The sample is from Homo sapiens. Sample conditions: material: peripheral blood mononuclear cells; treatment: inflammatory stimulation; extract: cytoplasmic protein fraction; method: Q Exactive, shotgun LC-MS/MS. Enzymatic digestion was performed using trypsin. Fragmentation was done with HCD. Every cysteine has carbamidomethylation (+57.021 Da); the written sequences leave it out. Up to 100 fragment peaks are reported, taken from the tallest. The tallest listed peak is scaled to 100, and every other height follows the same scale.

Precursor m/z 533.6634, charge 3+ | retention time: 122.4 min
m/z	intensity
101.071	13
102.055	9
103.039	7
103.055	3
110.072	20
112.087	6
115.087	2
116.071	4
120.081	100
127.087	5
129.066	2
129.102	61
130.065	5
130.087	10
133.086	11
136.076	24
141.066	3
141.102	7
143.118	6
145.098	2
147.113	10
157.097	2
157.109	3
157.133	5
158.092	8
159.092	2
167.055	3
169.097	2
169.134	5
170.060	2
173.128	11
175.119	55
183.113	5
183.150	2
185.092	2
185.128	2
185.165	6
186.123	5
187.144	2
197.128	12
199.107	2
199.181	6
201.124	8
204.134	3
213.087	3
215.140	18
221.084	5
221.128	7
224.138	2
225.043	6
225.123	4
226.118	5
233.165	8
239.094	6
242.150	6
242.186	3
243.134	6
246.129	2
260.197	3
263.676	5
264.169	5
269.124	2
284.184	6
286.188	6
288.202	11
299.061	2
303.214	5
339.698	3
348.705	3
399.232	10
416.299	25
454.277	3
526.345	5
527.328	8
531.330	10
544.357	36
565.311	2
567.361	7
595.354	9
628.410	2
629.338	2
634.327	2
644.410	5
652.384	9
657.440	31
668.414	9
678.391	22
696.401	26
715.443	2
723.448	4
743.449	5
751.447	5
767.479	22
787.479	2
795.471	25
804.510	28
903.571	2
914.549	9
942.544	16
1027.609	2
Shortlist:
1. IERPVTVFLQLKR | 0.99
Precursor mass error: +1.0 ppm; Matched intensity: 63%; Backbone bonds with an ion: 11 of 12; Organism: Homo sapiens; Measured neutral mass: 1597.968 Da; Order taken from the database: P4-V5
Peak identities:
175.12,y1 +R
303.21,y2 +K
416.30,y3 +L
544.36,y4 +Q
657.44,y5 +L
804.51,y6 +F
903.57,y7 +V
743.45,y12^2
243.13,b2 +IE
399.23,b3 +R
595.35,b5 +PV
696.40,b6 +T
348.71,b6^2
795.47,b7 +V
942.54,b8 +F
157.11,y1-H2O
158.09,y1-NH3
286.19,y2-NH3
526.35,y4-H2O
527.33,y4-NH3
264.17,y4-NH3^2
787.48,y6-NH3
225.12,b2-H2O
678.39,b6-H2O
339.70,b6-H2O^2
215.14,a2
567.36,a5
668.41,a6
767.48,a7
914.55,a8
169.13,int PV-CO
173.13,int VT-CO
183.11,int VT-H2O
197.13,int PV
201.12,int VT
242.15,int LQ
242.19,int LK
454.28,int RPVT
101.07,imm. Q
102.06,imm. E
112.09,imm. R-NH3
120.08,imm. F